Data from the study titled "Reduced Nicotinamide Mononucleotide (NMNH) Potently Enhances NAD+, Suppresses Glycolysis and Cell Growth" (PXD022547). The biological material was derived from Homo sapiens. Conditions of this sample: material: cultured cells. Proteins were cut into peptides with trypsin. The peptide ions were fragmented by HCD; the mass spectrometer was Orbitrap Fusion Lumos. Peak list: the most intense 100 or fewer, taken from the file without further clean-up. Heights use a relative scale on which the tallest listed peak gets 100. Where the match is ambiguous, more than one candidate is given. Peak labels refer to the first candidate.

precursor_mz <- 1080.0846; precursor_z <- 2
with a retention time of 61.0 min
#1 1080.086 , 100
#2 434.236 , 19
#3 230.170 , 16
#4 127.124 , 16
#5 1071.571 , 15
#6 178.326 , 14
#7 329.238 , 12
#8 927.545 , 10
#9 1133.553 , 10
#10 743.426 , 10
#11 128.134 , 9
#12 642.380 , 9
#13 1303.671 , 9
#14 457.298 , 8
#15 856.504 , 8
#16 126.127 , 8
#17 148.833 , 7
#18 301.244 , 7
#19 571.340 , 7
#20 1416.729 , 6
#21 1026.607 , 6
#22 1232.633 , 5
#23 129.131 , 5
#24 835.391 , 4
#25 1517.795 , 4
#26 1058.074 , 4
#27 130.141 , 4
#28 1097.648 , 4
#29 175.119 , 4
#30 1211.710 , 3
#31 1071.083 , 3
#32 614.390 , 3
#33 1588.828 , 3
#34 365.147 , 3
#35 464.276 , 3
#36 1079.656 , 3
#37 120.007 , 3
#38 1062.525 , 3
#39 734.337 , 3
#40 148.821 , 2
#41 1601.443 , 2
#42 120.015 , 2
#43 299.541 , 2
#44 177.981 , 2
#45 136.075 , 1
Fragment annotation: precursor^2 1080.086, y4 434.236, tag ion 230.170, reporter ion 127.124, precursor-NH3^2 1071.571, b1 329.238, b7 927.545, y11 1133.553, b5 743.426, reporter ion 128.134, b4 642.380, y13 1303.671, b2 457.298, b6 856.504, reporter ion 126.127, a1 301.244, b3 571.340, y14 1416.729, b8 1026.607, y12 1232.633, reporter ion 129.131, y8 835.391, y15 1517.795, reporter ion 130.141, b9 1097.648, y1 175.119, b10 1211.710, precursor-H2O^2 1071.083, y16 1588.828, y10 1062.525, y7 734.337
Peptide matches:
- [TMT6plex]-VQNATLAVANITNADSATR 99%
Modifications: a TMT 6/10/11-plex tag on the N-terminus
Chemical formula: C87[13C]4H156N27[15N]O32
Calculated monoisotopic mass: 2158.1545 Da
Precursor error: +0.1 ppm
Share of listed intensity explained: 87%
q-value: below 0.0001
Protein's organism: Homo sapiens
Measured neutral mass: 2158.155 Da